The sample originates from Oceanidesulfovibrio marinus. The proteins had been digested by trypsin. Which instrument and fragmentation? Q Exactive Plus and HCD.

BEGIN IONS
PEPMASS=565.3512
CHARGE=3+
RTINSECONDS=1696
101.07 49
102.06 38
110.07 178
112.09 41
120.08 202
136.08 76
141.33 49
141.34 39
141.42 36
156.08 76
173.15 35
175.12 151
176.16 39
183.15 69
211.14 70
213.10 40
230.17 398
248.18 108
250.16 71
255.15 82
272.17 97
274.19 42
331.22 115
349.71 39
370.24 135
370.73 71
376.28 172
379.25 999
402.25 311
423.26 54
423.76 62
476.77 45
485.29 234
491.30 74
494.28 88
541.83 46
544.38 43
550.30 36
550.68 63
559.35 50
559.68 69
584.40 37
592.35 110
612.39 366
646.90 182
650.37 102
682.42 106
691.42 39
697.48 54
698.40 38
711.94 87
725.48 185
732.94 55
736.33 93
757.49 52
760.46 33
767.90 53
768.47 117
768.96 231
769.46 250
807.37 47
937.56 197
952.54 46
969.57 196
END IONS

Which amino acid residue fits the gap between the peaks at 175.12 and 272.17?
Between the peaks lies a gap of 97.05, matching proline (P), for which the residue mass is 97.05.

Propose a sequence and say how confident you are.
1. (tmt)-TAPLLPDQK(tmt)PR (99%)

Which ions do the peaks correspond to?
ion	m/z
Q immonium	101.07
R-NH3 immonium	112.09
y1	175.12
internal-PL-CO	183.15
internal-PL	211.14
whole tag	230.17
y2-NH3	255.15
y2	272.17
b1	331.22
y4-NH3²⁺	370.73
y4²⁺	379.25
b2	402.25
y6-NH3²⁺	476.77
y6²⁺	485.29
y7²⁺	541.83
p-H2O³⁺	559.35
p-H2O³⁺+i	559.68
a4	584.40
b4	612.39
y9²⁺	646.90
y10²⁺	682.42
a5	697.48
internal-PDQK(tmt)	698.40
b9²⁺	711.94
b5	725.48
y4	757.49
b7	937.56
y6-NH3	952.54
y6	969.57